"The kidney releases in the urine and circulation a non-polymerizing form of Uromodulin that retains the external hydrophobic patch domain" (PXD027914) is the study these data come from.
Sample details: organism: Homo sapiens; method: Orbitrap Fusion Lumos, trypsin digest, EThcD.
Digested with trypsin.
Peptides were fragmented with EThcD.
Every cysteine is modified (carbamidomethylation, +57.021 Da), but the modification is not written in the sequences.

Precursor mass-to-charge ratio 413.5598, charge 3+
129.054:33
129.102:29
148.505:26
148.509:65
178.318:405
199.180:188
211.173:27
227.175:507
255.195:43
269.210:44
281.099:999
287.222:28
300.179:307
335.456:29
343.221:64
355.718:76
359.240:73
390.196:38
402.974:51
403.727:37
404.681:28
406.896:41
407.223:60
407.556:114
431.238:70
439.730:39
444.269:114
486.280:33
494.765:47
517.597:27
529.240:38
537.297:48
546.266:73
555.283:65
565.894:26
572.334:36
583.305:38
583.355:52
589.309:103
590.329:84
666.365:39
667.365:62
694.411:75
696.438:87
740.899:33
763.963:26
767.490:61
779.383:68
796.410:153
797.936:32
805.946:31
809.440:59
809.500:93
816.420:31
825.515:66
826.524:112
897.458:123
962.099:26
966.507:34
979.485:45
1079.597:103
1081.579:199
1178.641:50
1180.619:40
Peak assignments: 343.221 z(3)+, 355.718 y(6)++, 359.240 y(3)+, 390.196 b(6)++, 407.556 precursor-H2O+++, 431.238 c(3)+, 444.269 z(4)+, 494.765 y(8)++, 529.240 b(4)+, 546.266 c(4)+, 555.283 z(9)++, 694.411 z(6)+, 779.383 b(6)+, 796.410 c(6)+, 809.440 z(7)+, 897.458 c(7)+, 1081.579 c(9)+
Top candidate: LHYDLHTAIR
Estimated probability: 99%
Other candidates: none in contention
Formula: C56H87N17O15; Explained intensity: 25%; Cleavages seen: 7 of 9; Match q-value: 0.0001; Observed mass: 1237.658 Da; Order taken from the database: L5-H6, A8-I9